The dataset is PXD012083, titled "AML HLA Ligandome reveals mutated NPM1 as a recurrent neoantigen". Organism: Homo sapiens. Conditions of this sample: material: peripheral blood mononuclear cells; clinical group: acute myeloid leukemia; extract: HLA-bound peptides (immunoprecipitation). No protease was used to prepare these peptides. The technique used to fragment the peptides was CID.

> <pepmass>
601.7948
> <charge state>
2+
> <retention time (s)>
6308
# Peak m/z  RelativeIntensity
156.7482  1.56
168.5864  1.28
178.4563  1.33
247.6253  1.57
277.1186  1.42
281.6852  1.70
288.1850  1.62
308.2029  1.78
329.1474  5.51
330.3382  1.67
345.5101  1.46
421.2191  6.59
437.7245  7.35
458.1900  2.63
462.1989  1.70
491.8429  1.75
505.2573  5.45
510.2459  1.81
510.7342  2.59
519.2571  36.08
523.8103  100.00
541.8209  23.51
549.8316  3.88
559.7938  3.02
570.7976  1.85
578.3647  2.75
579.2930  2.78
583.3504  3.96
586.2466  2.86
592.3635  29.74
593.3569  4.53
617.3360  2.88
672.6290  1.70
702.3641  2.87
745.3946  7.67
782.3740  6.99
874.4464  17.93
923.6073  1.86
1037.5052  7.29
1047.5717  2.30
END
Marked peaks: 329.1474 (y2) | 458.1900 (y3) | 586.2466 (y4) | 782.3740 (y6) | 421.2191 (b3) | 617.3360 (b5) | 745.3946 (b6) | 874.4464 (b7) | 437.7245 (b7^2+) | 1037.5052 (b8) | 519.2571 (b8^2+) | 510.2459 (b8-18^2+) | 510.7342 (b8-17^2+)
Shortlist:
#1 RTYPVQEYF	99%
Modifications: none
Chemical formula: C57H79N13O16
Monoisotopic mass: 1201.5768 Da
Matched intensity: 34%
Backbone bonds with an ion: 5 of 8
Protein's organism: Homo sapiens
Order not shown by the fragments: R1-Y3, P4-V5